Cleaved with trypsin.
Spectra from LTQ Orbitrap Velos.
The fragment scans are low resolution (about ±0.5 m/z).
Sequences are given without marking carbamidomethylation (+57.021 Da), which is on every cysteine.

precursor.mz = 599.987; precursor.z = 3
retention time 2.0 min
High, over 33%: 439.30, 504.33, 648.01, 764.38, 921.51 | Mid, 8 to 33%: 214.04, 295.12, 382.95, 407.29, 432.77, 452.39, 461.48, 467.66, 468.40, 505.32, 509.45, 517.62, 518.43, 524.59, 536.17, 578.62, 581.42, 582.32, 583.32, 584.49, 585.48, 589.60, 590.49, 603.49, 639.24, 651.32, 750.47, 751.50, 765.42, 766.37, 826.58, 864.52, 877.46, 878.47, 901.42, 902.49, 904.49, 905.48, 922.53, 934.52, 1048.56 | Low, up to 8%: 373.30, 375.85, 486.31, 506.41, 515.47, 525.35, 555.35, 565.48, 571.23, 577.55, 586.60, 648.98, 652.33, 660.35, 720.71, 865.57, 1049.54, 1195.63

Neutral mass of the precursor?
M = (m/z − 1.00728) × 3 = 1796.939 Da.

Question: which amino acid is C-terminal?
The residue is lysine (K).

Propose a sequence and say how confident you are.
1. FM[Oxidation]LQDLLGNFVPFLK 99%

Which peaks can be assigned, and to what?
504.33 y4; 764.38 b6; 648.01 b11²⁺; 921.51 y8; 439.30 b7²⁺; 505.32 y4 M+1; 765.42 b6 M+1; 904.49 y8-NH3; 877.46 b7; 750.47 y6; 922.53 y8 M+1; 585.48 y5-H2O; 432.77 y7²⁺; 864.52 y7; 905.48 y8-NH3 M+1; 467.66 b8²⁺; 651.32 b5; 461.48 y8²⁺; 878.47 b7 M+1; 934.52 b8; 1048.56 b9; 751.50 y6 M+1; 295.12 b2; 826.58 b14²⁺; 603.49 y5; 536.17 b4; 407.29 y3; 865.57 y7 M+1; 375.85 y6²⁺; 586.60 y5-H2O M+1; 1049.54 b9 M+1; 1195.63 b10; 486.31 y4-H2O; 565.48 y10-H2O²⁺; 652.33 b5 M+1

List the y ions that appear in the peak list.
y3, y4, y5, y6, y7 and y8.

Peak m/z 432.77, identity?
m/z 432.77 is identified as y7²⁺, representing the last 7 residues (NFVPFLK), charge 2+.

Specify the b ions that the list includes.
b2, b4, b5, b6, b7, b8, b9, b10, b11 and b14.

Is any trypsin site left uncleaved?
There are none.